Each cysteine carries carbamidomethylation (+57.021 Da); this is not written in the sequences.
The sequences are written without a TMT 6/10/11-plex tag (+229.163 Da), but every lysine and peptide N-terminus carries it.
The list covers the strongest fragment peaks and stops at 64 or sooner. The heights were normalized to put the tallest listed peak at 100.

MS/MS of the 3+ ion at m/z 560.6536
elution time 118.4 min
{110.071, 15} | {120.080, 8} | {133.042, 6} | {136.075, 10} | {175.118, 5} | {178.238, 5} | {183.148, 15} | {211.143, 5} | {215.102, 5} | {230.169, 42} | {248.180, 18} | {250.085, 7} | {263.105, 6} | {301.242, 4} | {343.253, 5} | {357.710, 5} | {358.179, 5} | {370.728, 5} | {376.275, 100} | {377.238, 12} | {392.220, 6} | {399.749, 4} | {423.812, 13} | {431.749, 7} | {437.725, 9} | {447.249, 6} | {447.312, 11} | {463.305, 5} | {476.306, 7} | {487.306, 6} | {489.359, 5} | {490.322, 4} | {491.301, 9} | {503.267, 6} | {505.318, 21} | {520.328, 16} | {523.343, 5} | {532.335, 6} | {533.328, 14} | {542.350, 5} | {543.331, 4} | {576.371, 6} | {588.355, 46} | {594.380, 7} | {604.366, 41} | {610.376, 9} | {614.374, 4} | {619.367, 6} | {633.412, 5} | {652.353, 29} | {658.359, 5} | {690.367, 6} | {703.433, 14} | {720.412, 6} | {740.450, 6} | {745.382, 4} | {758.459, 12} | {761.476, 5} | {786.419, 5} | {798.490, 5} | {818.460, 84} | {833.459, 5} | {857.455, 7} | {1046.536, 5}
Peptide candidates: {"FVGAVDPIM(+15.99)EK": "99%"}
Mods: oxidation on M9
Molecular formula: C71[13C]8H128N14[15N]2O21S
Monoisotopic mass: 1678.9370 Da
Error: +1.2 ppm
Matched intensity: 61%
Bonds covered: 9 of 10
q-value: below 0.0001
Fragment assignments: imm. F at 120.080 | internal PI-CO at 183.148 | internal PI at 211.143 | internal VD at 215.102 | intact tag at 230.169 | internal PIM(+15.99) at 358.179 | y1 at 376.275 | b1 at 377.238 | y5-CH4SO++ at 399.749 | y5++ at 431.749 | b2 at 476.306 | y2-H2O at 487.306 | y2 at 505.318 | b3 at 533.328 | a4 at 576.371 | y3-CH4SO at 588.355 | b4 at 604.366 | y3 at 652.353 | b5 at 703.433 | y5-CH4SO at 798.490 | b6 at 818.460

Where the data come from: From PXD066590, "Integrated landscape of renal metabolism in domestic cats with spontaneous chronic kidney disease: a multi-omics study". The specimen is from Felis catus. Conditions of this sample: material: kidney cortex. Proteins were digested with trypsin. The instrument was Orbitrap Fusion Lumos.